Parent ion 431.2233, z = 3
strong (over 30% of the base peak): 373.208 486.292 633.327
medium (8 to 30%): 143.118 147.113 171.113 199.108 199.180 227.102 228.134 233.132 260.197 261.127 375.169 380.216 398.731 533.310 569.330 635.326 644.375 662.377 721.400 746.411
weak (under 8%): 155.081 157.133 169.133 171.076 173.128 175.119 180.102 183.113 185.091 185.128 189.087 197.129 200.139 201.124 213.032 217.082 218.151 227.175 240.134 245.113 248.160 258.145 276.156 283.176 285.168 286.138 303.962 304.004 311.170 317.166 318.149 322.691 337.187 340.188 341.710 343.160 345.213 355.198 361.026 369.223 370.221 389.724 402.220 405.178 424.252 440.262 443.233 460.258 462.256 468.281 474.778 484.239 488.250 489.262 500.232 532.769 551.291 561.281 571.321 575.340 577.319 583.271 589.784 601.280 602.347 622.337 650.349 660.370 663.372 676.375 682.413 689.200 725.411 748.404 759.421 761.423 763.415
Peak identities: a2 = 143.118 | b2 = 171.113 | y1 = 175.119 | a3 = 200.139 | b3 = 228.134 | y3 = 369.223 | y4 = 440.262 | y9^2+ = 484.239 | y10^2+ = 532.769 | y11^2+ = 561.281 | y5 = 577.319 | y12^2+ = 589.784
ID: LGGPGDAFHAPPR (probable)
Chemical formula: C58H86N18O16
Calculated mass: 1290.6469 Da
Share of listed intensity explained: 12%
Bond coverage: 8 of 12
Source protein: Alpha-L-iduronidase (IDUA, A0AAA9TNQ4)
Protein positions: 217-229
Organism: Bos taurus
Precursor neutral mass: 1290.648 Da
Order not fixed by the main ion series: G5-F8
Another precursor seems to contribute: GGIM[Oxidation]LPEK, 2+, precursor 430.73. Ions: y1 = 147.113 | y2 = 276.156 | y3 = 373.208 | b4 = 375.169 | y4 = 486.292 | b5 = 488.250 | y5 = 633.327 | y6 = 746.411

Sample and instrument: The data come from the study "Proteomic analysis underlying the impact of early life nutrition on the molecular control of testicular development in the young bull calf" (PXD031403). Species: Bos taurus. Proteolysis was carried out with trypsin. Acquisition: HCD on Q Exactive.